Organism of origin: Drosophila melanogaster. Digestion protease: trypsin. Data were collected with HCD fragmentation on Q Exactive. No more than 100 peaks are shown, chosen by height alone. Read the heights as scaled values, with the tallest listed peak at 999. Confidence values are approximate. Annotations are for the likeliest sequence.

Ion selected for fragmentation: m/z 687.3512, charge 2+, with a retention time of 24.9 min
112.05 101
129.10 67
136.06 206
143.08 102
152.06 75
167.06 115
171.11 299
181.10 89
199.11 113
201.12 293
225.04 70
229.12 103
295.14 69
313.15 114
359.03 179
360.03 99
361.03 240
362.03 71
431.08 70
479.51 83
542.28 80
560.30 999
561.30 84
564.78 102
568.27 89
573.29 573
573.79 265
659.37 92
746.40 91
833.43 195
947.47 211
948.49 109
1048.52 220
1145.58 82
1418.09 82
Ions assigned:
y1-H2O 129.10
int PT-CO 171.11
int PT-H2O 181.10
int PT 199.11
a2 201.12
b2 229.12
int PTN-H2O 295.14
int PTN 313.15
y5-H2O 542.28
y5 560.30
y5 iso1 561.30
y11-NH3++ 564.78
y11++ 573.29
y11++ iso1 573.79
y6 659.37
y7 746.40
y8 833.43
y9 947.47
y10 1048.52
y11 1145.58
Top hit: VEPTNSSVPNTTK (0.99)
Mods: none; Elemental formula: C57H96N16O23; Calculated monoisotopic mass: 1372.6834 Da